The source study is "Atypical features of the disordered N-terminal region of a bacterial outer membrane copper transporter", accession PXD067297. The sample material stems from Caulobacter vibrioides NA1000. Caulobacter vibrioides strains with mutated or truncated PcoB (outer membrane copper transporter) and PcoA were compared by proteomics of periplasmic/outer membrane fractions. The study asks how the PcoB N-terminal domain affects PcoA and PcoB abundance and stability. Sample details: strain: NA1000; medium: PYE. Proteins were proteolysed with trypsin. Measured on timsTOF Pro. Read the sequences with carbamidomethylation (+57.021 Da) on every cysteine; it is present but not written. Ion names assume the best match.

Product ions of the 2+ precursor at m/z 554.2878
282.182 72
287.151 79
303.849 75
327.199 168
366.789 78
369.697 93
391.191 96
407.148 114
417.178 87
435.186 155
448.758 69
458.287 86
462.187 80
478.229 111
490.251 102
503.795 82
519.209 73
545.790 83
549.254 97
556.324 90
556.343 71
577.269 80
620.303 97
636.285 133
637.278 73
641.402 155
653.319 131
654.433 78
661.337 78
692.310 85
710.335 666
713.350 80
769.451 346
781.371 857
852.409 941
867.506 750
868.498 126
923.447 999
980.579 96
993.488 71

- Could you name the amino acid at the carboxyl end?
  It is threonine (T).

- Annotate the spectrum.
  y5+ = 490.251; y6+ +Y = 653.319; y7+ +G = 710.335; y8+ +A = 781.371; y9+ +A = 852.409; y10+ +A = 923.447; b4+ = 327.199; internal YAEA = 435.186

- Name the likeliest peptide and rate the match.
    ALAAAGYAEAVT (0.99)

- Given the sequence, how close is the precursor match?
  Compared with the calculated m/z (554.2877), the error amounts to +0.2 ppm.

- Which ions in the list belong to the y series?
  y5, y6, y7, y8, y9 and y10.